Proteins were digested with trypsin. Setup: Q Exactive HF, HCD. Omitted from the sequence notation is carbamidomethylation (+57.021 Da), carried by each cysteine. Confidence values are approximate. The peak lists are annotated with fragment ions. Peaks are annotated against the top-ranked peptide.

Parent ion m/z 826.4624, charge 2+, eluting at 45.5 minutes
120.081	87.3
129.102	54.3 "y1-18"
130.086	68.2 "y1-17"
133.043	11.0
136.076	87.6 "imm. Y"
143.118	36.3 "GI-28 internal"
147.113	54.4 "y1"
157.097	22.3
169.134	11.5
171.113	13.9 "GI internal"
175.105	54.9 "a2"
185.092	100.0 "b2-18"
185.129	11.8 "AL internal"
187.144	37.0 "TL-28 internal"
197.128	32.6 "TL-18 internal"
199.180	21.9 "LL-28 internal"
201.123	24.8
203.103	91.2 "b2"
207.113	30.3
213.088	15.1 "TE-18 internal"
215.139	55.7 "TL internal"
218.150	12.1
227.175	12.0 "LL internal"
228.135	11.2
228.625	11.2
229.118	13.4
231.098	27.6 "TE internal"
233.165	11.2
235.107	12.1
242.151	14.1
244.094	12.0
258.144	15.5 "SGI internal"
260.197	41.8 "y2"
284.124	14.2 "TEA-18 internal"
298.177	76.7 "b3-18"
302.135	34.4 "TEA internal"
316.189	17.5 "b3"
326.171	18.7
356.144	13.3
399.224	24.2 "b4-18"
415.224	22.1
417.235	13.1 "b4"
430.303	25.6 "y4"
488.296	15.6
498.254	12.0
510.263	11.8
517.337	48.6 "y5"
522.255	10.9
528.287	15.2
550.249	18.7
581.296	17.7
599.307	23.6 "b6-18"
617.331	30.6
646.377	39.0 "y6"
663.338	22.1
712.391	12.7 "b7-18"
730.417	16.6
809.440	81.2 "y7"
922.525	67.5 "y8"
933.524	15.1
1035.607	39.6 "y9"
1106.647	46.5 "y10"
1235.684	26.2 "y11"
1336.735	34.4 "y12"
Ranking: {"TTLTEALLYESGIIK": "99%"}
Chemical formula: C75H126N16O25
Calculated monoisotopic mass: 1650.9080 Da
Error: +1.4 ppm
Explained intensity: 74%
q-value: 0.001
Residues the ladder does not order: G12-I13